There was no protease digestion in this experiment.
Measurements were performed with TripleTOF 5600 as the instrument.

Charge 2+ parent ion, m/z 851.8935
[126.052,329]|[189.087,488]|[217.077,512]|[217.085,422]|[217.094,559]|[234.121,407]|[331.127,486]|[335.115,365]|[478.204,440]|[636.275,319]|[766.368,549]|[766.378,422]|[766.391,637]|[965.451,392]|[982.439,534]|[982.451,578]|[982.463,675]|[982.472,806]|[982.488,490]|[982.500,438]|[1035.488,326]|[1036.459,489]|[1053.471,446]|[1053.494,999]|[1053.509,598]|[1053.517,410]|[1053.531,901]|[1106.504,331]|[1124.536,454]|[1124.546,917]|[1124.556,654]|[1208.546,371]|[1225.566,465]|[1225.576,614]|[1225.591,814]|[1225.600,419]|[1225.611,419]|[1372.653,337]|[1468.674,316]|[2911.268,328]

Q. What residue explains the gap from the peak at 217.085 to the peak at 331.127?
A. gap=114.042; residue=asparagine (N); residue mass=114.043

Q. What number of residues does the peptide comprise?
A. The peptide is 15 residues long.

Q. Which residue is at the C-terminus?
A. Asparagine [N].

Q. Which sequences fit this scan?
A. SENFTAATDLSRYNN (high, 99%)

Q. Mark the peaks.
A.
mz,ion
189.087,a2
217.085,b2
331.127,b3
478.204,b4
636.275,y5-NH3
766.378,y6
965.451,y8-NH3
982.463,y8
1035.488,y9-H2O
1036.459,y9-NH3
1053.494,y9
1106.504,y10-H2O
1124.536,y10
1208.546,y11-NH3
1225.576,y11
1372.653,y12
1468.674,y13-H2O